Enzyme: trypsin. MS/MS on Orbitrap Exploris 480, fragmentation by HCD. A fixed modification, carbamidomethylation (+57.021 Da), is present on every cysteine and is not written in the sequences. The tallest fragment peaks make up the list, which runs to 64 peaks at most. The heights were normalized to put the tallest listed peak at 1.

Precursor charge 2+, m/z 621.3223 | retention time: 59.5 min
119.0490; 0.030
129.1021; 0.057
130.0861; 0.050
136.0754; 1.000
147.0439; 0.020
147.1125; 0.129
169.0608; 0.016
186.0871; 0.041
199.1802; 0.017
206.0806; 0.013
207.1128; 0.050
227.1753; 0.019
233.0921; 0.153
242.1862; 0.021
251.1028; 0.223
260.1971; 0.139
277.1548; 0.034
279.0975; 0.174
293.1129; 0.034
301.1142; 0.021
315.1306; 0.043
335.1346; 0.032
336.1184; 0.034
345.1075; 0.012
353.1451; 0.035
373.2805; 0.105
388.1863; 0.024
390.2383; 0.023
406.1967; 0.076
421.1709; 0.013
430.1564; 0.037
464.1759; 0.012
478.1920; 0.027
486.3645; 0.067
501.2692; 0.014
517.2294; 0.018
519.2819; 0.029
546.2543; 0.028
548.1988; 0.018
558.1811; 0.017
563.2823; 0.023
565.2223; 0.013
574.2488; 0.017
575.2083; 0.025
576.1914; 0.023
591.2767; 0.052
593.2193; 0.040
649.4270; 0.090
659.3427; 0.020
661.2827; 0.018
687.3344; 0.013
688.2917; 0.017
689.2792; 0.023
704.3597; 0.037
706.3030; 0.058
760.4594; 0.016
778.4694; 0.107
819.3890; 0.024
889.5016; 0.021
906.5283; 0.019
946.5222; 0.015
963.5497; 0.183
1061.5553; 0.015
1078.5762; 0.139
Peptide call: YDGQEYLILK
Match confidence: 0.99
Competing matches: none
Modified residues: none
Theoretical neutral mass: 1240.6340 Da
Explained intensity: 81%
Bond coverage: 9 of 9
Residues whose order the peaks leave open: none
Identified fragments: Y immonium = 136.0754, a2 = 251.1028, y8 = 963.5497, b2 = 279.0975, y9 = 1078.5762, y2 = 260.1971, y1 = 147.1125, y6 = 778.4694, y3 = 373.2805, y5 = 649.4270, EYL internal = 406.1967, y4 = 486.3645, y1-H2O = 129.1021, y1-NH3 = 130.0861, GQE internal = 315.1306, GQ internal = 186.0871, b5 = 593.2193, DGQE internal = 430.1564, EY internal = 293.1129, YL internal = 277.1548, b3 = 336.1184, EYLI internal = 519.2819, GQEY internal = 478.1920, b5-H2O = 575.2083, EYL-H2O internal = 388.1863, YLI internal = 390.2383, b5-NH3 = 576.1914, y2-H2O = 242.1862, DGQ internal = 301.1142, y7-NH3 = 889.5016, LI internal = 227.1753, y7 = 906.5283, LI-CO internal = 199.1802, y6-H2O = 760.4594, y9-NH3 = 1061.5553, y8-NH3 = 946.5222, a5 = 565.2223, QEY internal = 421.1709, b4 = 464.1759